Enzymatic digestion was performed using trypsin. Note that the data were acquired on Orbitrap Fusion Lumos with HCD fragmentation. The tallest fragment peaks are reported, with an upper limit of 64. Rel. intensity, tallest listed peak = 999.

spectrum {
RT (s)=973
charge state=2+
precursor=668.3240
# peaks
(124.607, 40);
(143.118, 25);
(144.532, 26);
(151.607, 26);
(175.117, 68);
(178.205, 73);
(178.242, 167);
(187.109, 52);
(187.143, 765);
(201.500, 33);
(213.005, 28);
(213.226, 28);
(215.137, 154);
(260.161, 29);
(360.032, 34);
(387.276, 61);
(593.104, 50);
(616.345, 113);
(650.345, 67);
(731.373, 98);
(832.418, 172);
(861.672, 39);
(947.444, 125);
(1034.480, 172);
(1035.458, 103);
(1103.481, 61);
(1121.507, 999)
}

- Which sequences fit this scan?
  {"TISSDTDNDVIR": 0.99}

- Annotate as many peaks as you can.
    175.117 y1
  187.143 a2
  215.137 b2
  387.276 y3
  616.345 y5
  731.373 y6
  832.418 y7
  947.444 y8
  1034.480 y9
  1103.481 y10-H2O
  1121.507 y10

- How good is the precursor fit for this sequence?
  The theoretical m/z is 668.3230, which gives an error of +1.5 ppm.

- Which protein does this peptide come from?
  Uncharacterized protein (I4F81_006962, A0ACC3C373, Pyropia yezoensis), residues 204 to 215.

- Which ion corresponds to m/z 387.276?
  Identity of m/z 387.276: y3 - the last 3 residues (VIR), charge 1+.